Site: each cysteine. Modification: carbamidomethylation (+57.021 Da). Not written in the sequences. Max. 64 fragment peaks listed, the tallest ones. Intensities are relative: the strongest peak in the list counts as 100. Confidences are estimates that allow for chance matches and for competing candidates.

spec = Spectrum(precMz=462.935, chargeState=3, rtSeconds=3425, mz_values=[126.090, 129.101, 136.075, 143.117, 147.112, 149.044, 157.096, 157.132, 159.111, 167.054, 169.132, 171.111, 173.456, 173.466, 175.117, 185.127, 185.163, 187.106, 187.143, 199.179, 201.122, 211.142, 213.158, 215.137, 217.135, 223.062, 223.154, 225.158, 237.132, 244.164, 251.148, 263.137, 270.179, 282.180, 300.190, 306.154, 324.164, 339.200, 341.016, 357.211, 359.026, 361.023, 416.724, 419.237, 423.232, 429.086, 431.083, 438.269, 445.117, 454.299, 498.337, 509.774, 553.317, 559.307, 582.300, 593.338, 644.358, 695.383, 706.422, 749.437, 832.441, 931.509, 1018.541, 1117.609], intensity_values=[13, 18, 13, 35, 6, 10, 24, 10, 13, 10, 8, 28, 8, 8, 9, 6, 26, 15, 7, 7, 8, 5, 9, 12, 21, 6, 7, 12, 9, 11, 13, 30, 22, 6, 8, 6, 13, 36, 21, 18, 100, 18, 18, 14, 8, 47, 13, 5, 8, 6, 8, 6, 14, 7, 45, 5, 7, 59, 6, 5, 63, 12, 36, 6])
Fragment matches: 263.137 is y2 +PF, 419.237 is y3 +R, 582.300 is y4 +Y, 695.383 is y5 +L, 832.441 is y6 +H, 416.724 is y6++, 931.509 is y7 +V, 1018.541 is y8 +S, 509.774 is y8++, 1117.609 is y9 +V, 559.307 is y9++, 644.358 is y11++ +GL, 157.096 is b2 +VG, 270.179 is b3 +L, 438.269 is b5-H2O, 129.101 is a2, 282.180 is internal LVS-H2O, 300.190 is internal LVS, 306.154 is internal SVH-H2O, 324.164 is internal SVH, 357.211 is internal GLVS, 423.232 is internal VSVH, 136.075 is immonium Y
Sequences that fit:
1. VGLVSVHLYRPF (99%)
PTMs: none | Monoisotopic mass: 1385.7820 Da | Bond coverage: 10 of 11 | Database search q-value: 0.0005 | Termini: one end was not made by the enzyme

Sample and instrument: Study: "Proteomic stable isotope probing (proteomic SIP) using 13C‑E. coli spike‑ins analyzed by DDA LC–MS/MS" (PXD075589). Conditions of this sample: organism: mouse gut microbiome with Escherichia coli spike-in; material: feces peptides spiked with E. coli peptides; treatment: 13C-labeled E. coli peptide spike-in; dose: 50 atom% 13C. The protease here was trypsin. Recorded with HCD fragmentation (instrument: Orbitrap Fusion).